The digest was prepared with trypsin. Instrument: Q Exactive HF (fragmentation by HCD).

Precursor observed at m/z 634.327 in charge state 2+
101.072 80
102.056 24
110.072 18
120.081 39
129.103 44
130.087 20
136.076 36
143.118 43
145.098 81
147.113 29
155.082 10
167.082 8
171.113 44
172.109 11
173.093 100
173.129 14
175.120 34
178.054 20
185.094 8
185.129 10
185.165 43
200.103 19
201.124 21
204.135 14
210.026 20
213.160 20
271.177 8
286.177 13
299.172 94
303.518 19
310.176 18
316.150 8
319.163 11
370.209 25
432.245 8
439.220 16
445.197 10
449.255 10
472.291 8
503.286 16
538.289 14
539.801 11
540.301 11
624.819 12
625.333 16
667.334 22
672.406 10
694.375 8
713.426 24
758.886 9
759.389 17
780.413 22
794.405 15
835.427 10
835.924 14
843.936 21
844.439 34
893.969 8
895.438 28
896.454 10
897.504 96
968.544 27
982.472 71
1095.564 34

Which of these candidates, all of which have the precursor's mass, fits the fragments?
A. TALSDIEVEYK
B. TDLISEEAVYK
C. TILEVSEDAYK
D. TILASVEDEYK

Chosen: A (TALSDIEVEYK). b and y ions matched: 11 for A, 2 for B, 2 for C and 3 for D.

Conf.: very high
Annotated peaks: 102.056 = imm. E, 129.103 = y1-H2O, 130.087 = y1-NH3, 136.076 = imm. Y, 145.098 = a2, 147.113 = y1, 155.082 = b2-H2O, 173.093 = b2, 286.177 = b3, 310.176 = y2, 316.150 = int(LSD), 439.220 = y3, 445.197 = int(SDIE), 538.289 = y4, 667.334 = y5, 780.413 = y6, 895.438 = y7, 982.472 = y8, 1095.564 = y9